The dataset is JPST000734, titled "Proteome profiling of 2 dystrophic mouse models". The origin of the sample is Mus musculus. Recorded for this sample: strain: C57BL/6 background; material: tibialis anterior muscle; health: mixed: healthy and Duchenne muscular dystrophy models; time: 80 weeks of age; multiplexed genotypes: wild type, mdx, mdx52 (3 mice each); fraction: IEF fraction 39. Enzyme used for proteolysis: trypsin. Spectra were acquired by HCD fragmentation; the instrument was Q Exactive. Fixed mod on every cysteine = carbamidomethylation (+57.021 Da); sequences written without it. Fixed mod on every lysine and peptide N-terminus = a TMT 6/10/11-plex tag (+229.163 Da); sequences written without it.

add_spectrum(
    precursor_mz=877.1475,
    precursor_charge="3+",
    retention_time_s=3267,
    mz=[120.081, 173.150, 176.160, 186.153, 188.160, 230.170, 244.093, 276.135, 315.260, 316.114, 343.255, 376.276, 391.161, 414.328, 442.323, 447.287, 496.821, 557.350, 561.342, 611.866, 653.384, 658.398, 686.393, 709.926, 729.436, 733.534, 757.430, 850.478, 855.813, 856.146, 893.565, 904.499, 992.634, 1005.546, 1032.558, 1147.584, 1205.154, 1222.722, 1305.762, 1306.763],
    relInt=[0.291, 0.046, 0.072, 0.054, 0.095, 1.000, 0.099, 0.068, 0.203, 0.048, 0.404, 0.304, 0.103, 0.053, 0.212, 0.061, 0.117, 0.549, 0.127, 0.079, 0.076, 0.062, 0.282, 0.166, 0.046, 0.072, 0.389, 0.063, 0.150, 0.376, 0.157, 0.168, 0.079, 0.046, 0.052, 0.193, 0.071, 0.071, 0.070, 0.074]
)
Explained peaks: [(376.276, "y1"), (733.534, "y2"), (893.565, "y3"), (447.287, "y3 2+"), (992.634, "y4"), (496.821, "y4 2+"), (561.342, "y5 2+"), (1222.722, "y6"), (611.866, "y6 2+"), (343.255, "b1"), (442.323, "b2"), (557.350, "b3"), (686.393, "b4"), (757.430, "b5"), (904.499, "b6"), (1032.558, "b7"), (1147.584, "b8"), (1305.762, "y7-CH4SO"), (315.260, "a1"), (414.328, "a2"), (658.398, "a4"), (729.436, "a5"), (855.813, "precursor-CH4SO 3+"), (244.093, "internal QD"), (276.135, "internal FQ"), (316.114, "internal DEA"), (391.161, "internal FQD"), (120.081, "immonium F"), (230.170, "tag ion"), (856.146, "precursor-CH4SO 3+ iso1"), (1306.763, "y7-CH4SO iso1")]
Top candidate: LVDEAFQDLM[Oxidation]TEVCKK - 99%
PTMs: oxidation on M10; Molecular formula: C107[13C]12H196N23[15N]3O35S2; Calculated monoisotopic mass: 2628.4111 Da; Explained intensity: 90%; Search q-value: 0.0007; Protein: Myomesin-1 (Myom1, Q62234); Location: 1425-1440; Protein's organism: Mus musculus; Precursor neutral mass: 2628.421 Da; Stretches of unproven order: L9-M10